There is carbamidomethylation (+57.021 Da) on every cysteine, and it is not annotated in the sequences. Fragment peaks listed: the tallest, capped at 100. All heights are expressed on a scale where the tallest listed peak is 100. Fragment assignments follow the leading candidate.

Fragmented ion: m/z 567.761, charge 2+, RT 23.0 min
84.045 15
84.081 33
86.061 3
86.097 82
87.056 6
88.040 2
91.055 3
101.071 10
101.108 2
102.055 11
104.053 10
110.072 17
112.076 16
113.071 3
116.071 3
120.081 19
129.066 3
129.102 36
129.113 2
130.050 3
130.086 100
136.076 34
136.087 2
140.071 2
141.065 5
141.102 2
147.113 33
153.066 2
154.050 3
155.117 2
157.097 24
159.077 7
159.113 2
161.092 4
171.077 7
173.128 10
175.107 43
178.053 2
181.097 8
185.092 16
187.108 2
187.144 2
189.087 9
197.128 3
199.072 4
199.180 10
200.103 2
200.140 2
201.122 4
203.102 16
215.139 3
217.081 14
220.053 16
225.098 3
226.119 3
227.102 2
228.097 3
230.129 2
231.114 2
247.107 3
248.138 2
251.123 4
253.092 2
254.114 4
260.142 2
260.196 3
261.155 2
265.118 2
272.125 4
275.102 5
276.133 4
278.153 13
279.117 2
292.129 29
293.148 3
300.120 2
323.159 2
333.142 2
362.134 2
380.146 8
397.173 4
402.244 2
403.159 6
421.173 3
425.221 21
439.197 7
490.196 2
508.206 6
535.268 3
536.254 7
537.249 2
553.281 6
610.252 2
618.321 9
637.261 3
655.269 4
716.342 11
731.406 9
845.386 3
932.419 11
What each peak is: y1 +K = 147.113 | y2 +M = 278.153 | y3 +F = 425.221 | y4 +Q = 553.281 | y5 +Y = 716.342 | y6 +E = 845.386 | y7 +S = 932.419 | b2 +TT = 203.102 | y1-H2O = 129.102 | y1-NH3 = 130.086 | y2-H2O = 260.142 | y4-H2O = 535.268 | y4-NH3 = 536.254 | b2-H2O = 185.092 | b3-H2O = 272.125 | a2 = 175.107 | internal-SEY-H2O = 362.134 | internal-SEY = 380.146 | internal-EYQ-H2O = 403.159 | internal-EYQ = 421.173 | internal-YQF = 439.197 | internal-SEYQ = 508.206 | Imm-E-H2O = 84.045 | Imm-K-NH3 = 84.081 | Imm-Q = 101.071 | Imm-K = 101.108 | Imm-E = 102.055 | Imm-M = 104.053 | Imm-F = 120.081 | Imm-Y = 136.076
Peptide: TTSEYQFMK
Reliability: 99%
Alternative assignments: n/a
Elemental formula: C50H75N11O17S; Monoisotopic mass: 1133.5063 Da; Bond coverage: 7 of 8; Taxon: Plasmodium falciparum; Observed mass: 1133.507 Da; Order not fixed by the main ion series: none

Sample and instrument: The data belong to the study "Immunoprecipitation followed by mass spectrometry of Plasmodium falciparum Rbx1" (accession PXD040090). Taxonomy: Plasmodium falciparum 3D7. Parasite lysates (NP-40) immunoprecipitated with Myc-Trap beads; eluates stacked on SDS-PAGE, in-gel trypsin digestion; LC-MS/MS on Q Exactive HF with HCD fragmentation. Sample conditions: genotype: episomal PfRbx1-myc expression; treatment: Myc-Trap immunoprecipitation; extract: anti-Myc immunoprecipitate eluate. Proteins were cut into peptides with trypsin. Precursors were fragmented using HCD; instrument: Q Exactive HF.